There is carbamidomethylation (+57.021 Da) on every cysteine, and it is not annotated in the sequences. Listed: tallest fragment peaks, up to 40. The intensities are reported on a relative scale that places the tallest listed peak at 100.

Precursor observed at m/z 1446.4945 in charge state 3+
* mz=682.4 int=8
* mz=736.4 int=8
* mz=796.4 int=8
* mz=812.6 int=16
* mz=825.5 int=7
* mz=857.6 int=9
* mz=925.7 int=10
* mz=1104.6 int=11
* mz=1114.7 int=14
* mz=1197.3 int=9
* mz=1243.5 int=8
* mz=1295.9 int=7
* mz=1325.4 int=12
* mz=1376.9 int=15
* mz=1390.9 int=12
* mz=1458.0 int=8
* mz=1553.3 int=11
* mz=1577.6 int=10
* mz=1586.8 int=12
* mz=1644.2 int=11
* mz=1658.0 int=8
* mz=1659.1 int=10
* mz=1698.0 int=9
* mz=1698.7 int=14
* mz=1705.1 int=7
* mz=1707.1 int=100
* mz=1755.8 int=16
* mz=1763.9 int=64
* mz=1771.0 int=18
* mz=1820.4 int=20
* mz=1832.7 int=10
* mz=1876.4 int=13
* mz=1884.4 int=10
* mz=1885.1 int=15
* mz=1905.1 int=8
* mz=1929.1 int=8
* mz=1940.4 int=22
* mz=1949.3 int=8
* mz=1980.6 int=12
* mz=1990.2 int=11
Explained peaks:
| m/z | ion |
|---|---|
| 682.4 | b6-17 or b12^2 |
| 812.6 | b7 |
| 857.6 | y8 |
| 925.7 | b8 |
| 1114.7 | y11 |
| 1243.5 | y12 |
| 1458.0 | y14 |
| 1586.8 | y15 |
| 1658.0 | y16 |
| 1698.0 | y32-18^2 |
| 1707.1 | y32^2 |
| 1763.9 | y33^2 |
| 1771.0 | y17 |
| 1820.4 | y34^2 |
| 1884.4 | y35^2 or y18 |
| 1929.1 | b17-17 |
| 1940.4 | b36^2 |
| 1980.6 | b37-18^2 |
Likeliest peptide: ITNIQEILPVLEQVVQQGKPLLLIAEDVEGEALATLVVNK
Match probability: 90%
Elemental formula: C196H334N48O61
Monoisotopic mass: 4336.4509 Da
Precursor neutral mass: 4336.462 Da

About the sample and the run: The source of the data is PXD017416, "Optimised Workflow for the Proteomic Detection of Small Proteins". The sample originates from Bacillus subtilis subsp. subtilis str. 168. It compares small protein enrichment on small-pore solid phase material, alternative proteases to trypsin (Lys-C, Arg-C, chymotrypsin) and a proteogenomic search database, and applies the protocol to cells grown under 14 conditions. Experimental condition: strain: 168 trp+; material: cells; extract: Lys-C digest; method: LTQ Orbitrap Elite, CID. Digest: trypsin. Fragmentation type: CID. Expect fragment mass errors of up to 0.5 m/z.